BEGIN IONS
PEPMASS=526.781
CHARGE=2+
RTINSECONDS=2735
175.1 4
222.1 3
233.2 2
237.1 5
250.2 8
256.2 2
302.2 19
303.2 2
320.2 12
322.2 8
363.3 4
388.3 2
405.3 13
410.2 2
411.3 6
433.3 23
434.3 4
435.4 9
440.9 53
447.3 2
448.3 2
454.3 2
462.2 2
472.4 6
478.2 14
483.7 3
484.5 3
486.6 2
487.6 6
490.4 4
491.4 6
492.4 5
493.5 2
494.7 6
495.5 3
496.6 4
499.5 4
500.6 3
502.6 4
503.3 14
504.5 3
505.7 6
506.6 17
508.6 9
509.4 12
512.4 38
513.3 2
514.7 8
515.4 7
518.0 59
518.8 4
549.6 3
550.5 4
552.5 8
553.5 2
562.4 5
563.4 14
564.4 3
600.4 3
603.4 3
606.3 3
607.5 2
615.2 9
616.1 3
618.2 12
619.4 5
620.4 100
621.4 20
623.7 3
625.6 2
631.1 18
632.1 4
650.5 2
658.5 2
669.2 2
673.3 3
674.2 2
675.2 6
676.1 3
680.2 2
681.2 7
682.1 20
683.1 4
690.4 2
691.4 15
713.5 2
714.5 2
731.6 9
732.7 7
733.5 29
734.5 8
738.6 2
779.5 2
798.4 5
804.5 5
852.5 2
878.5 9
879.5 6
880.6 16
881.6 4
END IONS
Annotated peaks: 322.2 [y2 +M(ox)R], 435.4 [y3 +I], 563.4 [y4 +Q], 620.4 [y5 +G], 733.5 [y6 +L], 880.6 [y7 +F], 440.9 [y7++], 320.2 [b3 +ATF], 433.3 [b4 +L], 490.4 [b5 +G], 731.6 [b7 +QI], 878.5 [b8 +M(ox)], 603.4 [y5-NH3], 302.2 [b3-H2O], 600.4 [b6-H2O], 713.5 [b7-H2O], 714.5 [b7-NH3], 518.0 [p-H2O++], 434.3 [b4 iso1], 564.4 [y4 iso1], 621.4 [y5 iso1], 734.5 [y6 iso1], 879.5 [b8 iso1], 881.6 [y7 iso1]
Peptide candidates:
#1 ATFLGQIM(ox)R 0.99
Modifications: oxidation on M8 | Calculated monoisotopic mass: 1051.5485 Da | Share of listed intensity explained: 49% | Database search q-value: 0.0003 | Species: Clostridioides difficile | Observed mass: 1051.547 Da | Order not fixed by the main ion series: A1-T2

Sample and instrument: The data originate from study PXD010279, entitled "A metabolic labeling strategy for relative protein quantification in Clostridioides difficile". Sample source (organism): Clostridioides difficile 630. Sample details: strain: 630Δerm; material: cells; extract: cytosolic protein fraction; medium: brain heart infusion (BHI) complex medium; time: late exponential phase; internal standard: 15N-labelled cells grown on 15N-CDCM. The proteins had been digested by trypsin. Instrument: LTQ Orbitrap Velos; fragmentation: CID. Fragment m/z values are accurate only to about 0.5.